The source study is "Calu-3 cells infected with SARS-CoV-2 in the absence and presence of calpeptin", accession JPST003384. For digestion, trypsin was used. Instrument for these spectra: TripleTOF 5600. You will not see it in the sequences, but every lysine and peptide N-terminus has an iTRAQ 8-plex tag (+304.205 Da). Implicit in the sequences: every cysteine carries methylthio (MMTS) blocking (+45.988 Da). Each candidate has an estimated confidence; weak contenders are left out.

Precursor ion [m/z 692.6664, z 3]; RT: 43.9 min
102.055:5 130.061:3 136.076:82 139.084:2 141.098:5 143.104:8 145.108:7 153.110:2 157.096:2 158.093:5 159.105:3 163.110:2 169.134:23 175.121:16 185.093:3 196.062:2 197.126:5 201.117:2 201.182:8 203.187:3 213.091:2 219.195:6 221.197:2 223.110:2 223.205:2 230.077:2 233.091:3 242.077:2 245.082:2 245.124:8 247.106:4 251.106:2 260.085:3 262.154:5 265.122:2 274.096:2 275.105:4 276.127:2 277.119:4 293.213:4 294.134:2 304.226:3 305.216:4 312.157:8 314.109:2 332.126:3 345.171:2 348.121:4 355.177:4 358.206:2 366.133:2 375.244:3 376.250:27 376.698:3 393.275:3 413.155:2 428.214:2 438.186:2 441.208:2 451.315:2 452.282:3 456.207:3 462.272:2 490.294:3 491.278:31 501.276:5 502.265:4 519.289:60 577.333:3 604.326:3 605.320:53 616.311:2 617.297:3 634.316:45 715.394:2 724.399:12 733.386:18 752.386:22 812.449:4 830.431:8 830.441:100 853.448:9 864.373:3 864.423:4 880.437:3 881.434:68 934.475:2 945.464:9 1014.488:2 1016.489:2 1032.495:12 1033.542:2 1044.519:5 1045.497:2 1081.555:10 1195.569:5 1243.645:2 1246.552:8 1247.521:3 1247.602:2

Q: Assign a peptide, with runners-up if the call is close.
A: ADNFEYSDPVDGSISR, very strong, 99%

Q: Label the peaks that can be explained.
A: 830.44 y8 | 136.08 Imm-Y | 881.43 b5 | 519.29 y5 | 605.32 b3 | 634.32 y6 | 491.28 b2 | 376.25 b1 | 752.39 b4 | 733.39 y7 | 175.12 y1 | 1032.50 y10 | 724.40 a4 | 945.46 y9 | 312.16 DPV internal | 1246.55 b8 | 245.12 y2-17 | 102.06 Imm-E | 262.15 y2 | 501.28 y5-18 | 1195.57 y11 | 158.09 y1-17 | 348.12 YSD-18 internal | 305.22 tag ion | 277.12 FE internal | 502.27 y5-17 | 617.30 y6-17 | 577.33 a3 | 456.21 PVDGS internal | 366.13 YSD internal | 462.27 y4 | 616.31 y6-18 | 1014.49 y10-18 | 230.08 DN internal | 358.21 y3-17

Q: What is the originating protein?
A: Phosphoglucomutase-1 (PGM1, P36871), residues 471 to 486.

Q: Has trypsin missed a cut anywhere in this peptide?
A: Missed cleavages: none.

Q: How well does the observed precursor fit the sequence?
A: Since the calculated m/z is 692.6656, the error works out to +1.1 ppm.

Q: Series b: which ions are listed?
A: b1, b2, b3, b4, b5 and b8.